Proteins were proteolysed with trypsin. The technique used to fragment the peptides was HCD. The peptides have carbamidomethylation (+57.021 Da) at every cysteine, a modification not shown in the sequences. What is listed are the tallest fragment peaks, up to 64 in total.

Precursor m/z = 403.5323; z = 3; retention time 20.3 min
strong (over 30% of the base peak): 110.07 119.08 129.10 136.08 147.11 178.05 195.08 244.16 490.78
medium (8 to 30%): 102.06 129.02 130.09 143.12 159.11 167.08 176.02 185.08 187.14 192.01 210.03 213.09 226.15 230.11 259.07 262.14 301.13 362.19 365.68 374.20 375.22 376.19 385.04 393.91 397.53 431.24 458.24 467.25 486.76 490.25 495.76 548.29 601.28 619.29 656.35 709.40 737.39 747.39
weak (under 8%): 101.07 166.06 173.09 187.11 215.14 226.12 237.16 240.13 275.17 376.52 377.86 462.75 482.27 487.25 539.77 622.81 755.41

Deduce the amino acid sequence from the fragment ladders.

The precursor, m/z 403.5323 with charge state 3+, has neutral mass 1207.575 Da.

In the y series, reading runs from the C-terminus and begins at water plus a proton (19.018):
y1 147.11: +128.09 = K
y2 262.14: +115.03 = D
y3 375.22: +113.08 = L/I
y4 490.25: +115.03 = D
y5 619.29: +129.04 = E
y6 747.39: +128.10 = K
From the last y ion to the intact peptide (MH+): 461.19 = an unread stretch

Result: [gap 461.19]KEDLDK, incomplete where a mass is shown. L stands for leucine or isoleucine, which have the same mass.

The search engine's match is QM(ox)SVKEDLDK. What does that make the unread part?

461.19 = QM(ox)SV (calculated 461.194)
Its calculated mass is 1207.575 Da, and the precursor gives 1207.575.

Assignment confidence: 99%
Annotated peaks: a1 at 101.07, immonium E at 102.06, y1-H2O at 129.10, y1-NH3 at 130.09, y1 at 147.11, b2-NH3 at 259.07, y2 at 262.14, y6-NH3^2+ at 365.68, y6^2+ at 374.20, y3 at 375.22, parent-H2O^3+ at 397.53, y8-H2O^2+ at 458.24, y8^2+ at 467.25, y4 at 490.25, y5-H2O at 601.28, y5 at 619.29, y6 at 747.39